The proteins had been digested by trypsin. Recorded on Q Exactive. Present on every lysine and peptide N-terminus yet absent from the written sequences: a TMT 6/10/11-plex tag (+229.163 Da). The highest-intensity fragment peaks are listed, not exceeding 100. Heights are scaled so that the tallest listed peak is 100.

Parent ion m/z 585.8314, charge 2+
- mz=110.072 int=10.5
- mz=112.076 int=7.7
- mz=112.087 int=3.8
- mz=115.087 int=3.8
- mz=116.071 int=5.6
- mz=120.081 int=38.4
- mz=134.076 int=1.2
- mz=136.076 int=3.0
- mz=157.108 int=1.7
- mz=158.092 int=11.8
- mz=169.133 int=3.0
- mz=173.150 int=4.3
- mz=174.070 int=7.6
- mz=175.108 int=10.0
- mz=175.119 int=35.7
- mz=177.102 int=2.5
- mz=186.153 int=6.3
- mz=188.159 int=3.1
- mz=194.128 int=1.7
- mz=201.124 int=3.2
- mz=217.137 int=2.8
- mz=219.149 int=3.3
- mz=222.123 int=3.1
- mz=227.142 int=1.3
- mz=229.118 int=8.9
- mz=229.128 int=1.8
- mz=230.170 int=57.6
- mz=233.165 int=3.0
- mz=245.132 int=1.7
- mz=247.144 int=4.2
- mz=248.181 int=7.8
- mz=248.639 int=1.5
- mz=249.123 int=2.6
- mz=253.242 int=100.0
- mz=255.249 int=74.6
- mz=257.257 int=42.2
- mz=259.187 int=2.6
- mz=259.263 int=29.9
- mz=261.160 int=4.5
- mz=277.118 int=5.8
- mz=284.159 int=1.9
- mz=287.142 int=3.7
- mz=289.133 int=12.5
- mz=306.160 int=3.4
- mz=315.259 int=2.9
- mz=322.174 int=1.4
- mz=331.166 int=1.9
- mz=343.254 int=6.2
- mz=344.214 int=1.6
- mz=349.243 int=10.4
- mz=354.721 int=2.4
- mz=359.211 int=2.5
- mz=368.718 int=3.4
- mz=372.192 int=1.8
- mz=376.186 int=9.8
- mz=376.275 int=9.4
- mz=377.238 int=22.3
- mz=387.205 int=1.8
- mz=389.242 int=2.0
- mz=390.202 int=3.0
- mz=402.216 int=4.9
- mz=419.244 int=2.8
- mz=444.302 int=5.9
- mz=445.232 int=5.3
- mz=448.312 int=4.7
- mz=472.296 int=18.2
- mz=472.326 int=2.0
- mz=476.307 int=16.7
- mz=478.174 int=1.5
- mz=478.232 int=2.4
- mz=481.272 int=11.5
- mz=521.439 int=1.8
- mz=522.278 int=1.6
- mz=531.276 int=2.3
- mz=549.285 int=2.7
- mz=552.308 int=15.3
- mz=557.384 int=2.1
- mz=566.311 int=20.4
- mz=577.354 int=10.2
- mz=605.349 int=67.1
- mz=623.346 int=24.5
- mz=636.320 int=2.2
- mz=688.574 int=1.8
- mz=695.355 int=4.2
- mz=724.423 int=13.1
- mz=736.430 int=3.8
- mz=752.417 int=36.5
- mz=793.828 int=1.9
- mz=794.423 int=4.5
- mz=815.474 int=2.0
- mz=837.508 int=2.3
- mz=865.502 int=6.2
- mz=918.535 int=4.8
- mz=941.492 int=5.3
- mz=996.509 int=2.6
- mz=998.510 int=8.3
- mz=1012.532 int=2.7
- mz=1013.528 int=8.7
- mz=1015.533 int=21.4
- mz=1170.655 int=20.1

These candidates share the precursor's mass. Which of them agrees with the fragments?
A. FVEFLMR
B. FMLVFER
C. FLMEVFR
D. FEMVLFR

The answer is A.

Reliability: 99%
Matched peaks: y(1) (175.119) | y(2) (306.160) | y(3) (419.244) | y(4) (566.311) | y(5) (695.355) | y(6) (794.423) | b(1) (377.238) | b(2) (476.307) | b(3) (605.349) | b(4) (752.417) | b(5) (865.502) | y(1)-H2O (157.108) | y(1)-NH3 (158.092) | y(2)-NH3 (289.133) | y(3)-NH3 (402.216) | y(4)-NH3 (549.285) | a(1) (349.243) | a(2) (448.312) | a(3) (577.354) | a(4) (724.423) | a(5) (837.508) | p (1170.655) | int. EFL-H2O (372.192) | int. VEF (376.186) | int. EFL (390.202) | imm. R-NH3 (112.087) | imm. F (120.081) | cleaved tag (230.170)